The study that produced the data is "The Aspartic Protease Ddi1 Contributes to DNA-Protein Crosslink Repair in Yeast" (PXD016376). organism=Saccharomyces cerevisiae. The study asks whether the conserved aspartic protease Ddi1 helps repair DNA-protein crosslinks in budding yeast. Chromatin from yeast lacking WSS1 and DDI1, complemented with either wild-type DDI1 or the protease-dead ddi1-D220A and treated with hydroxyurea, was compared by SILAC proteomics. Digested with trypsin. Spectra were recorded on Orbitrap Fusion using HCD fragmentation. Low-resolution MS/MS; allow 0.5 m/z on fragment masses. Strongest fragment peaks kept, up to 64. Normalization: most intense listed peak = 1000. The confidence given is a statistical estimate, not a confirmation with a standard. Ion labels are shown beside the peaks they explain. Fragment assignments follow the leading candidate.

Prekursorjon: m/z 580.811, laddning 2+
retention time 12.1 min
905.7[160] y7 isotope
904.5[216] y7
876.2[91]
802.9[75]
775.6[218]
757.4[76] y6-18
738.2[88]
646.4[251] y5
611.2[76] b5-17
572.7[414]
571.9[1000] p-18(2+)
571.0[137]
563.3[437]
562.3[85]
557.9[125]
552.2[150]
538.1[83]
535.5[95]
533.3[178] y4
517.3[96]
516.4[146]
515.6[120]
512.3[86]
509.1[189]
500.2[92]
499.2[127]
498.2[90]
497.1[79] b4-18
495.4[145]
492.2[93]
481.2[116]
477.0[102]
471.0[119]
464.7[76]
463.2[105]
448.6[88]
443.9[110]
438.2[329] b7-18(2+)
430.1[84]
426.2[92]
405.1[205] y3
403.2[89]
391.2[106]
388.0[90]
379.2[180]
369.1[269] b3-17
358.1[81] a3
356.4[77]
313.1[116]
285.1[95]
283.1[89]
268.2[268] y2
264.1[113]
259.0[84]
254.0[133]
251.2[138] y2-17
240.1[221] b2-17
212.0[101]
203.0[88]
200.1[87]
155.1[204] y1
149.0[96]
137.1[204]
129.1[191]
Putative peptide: QQEEIQHIK(+8)
Confidence in the match: near certain
Modifications: a heavy SILAC label on K9
Explained intensity: 38%
Protein: ABC transporter ATP-binding protein ARB1 (ARB1, P40024)
Protein positions: 329-337
Organism: Saccharomyces cerevisiae
Precursor neutral mass: 1159.607 Da